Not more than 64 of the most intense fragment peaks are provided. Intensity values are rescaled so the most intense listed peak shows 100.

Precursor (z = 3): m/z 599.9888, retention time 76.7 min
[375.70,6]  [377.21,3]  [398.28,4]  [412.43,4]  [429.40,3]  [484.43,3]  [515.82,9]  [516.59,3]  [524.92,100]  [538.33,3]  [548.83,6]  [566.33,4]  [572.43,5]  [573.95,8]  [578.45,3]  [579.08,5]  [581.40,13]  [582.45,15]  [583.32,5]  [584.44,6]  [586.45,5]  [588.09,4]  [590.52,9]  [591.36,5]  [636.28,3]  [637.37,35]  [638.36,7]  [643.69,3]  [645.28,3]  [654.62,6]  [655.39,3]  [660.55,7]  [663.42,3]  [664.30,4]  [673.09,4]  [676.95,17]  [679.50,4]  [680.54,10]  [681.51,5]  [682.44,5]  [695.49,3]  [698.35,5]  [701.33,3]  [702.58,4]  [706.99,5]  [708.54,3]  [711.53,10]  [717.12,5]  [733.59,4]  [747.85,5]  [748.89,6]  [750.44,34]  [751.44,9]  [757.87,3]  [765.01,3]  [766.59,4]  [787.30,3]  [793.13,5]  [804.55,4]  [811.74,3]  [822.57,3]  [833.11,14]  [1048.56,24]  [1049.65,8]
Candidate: (+57.02)-ILNPAAIPEGQFIDSR
Confidence: 75%
What each peak is: 377.21 -> y3+; 398.28 -> b3+; 515.82 -> y9-H2O++; 524.92 -> y9++; 566.33 -> b5+; 581.40 -> y10++ or b11++; 637.37 -> y5+ or b6+; 711.53 -> b13++; 750.44 -> b7+; 751.44 -> b7+ 13C; 822.57 -> y7+; 1048.56 -> y9+; 1049.65 -> y9+ 13C

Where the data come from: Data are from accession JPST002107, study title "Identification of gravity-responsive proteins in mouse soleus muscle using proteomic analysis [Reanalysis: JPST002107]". Taxonomy: Mus musculus. Digest: trypsin. Peptides were fragmented with CID and the spectra were recorded on LTQ Orbitrap Elite. Low-resolution MS/MS; allow 0.5 m/z on fragment masses.